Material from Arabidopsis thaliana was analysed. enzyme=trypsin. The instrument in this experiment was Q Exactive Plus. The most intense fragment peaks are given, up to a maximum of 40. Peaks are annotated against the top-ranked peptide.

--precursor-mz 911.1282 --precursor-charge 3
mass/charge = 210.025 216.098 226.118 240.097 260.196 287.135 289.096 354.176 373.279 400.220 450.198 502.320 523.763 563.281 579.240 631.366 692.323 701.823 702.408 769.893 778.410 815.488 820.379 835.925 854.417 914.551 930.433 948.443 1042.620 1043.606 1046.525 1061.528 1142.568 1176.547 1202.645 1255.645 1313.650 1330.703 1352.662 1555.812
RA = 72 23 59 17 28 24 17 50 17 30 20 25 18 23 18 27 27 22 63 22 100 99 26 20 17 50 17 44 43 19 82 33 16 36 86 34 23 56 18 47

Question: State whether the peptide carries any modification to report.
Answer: Yes, specifically carbamidomethylation on C14.

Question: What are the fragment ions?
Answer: y2 +LK at 260.196, y3 +L at 373.279, y4 +E at 502.320, y5 +E at 631.366, y6 +A at 702.408, y7 +L at 815.488, y8 +V at 914.551, y9 +Q at 1042.620, y10 +C(+57.02) at 1202.645, y11 +Q at 1330.703, y13 +PQ at 1555.812, y13^2 at 778.410, y14^2 +D at 835.925, b4 at 400.220, b5 +Y at 563.281, b6 +E at 692.323, b7 +Q at 820.379, b8 +Q at 948.443, b9 +I at 1061.528, b10 +D at 1176.547, y13-NH3^2 at 769.893, b8-H2O at 930.433, int(SQ) at 216.098, int(PQ) at 226.118, int(SQA) at 287.135, int(QC(+57.02)) at 289.096, int(PQQ) at 354.176, int(SQAY) at 450.198

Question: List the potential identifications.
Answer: ISQAYEQQIDPQQC(+57.02)QVLAEELLK (prob. 0.99)

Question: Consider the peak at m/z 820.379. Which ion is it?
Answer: m/z 820.379 corresponds to b7, i.e. the first 7 residues (ISQAYEQ), charge 1+.

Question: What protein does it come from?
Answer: DExH-box ATP-dependent RNA helicase DExH12 (BRR2A, Q9SYP1), residues 283 to 305; number of other genes with the same peptide: 3.

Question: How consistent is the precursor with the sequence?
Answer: Calculation gives m/z 911.1251, hence an error of +3.4 ppm.

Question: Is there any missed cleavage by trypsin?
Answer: Zero missed sites.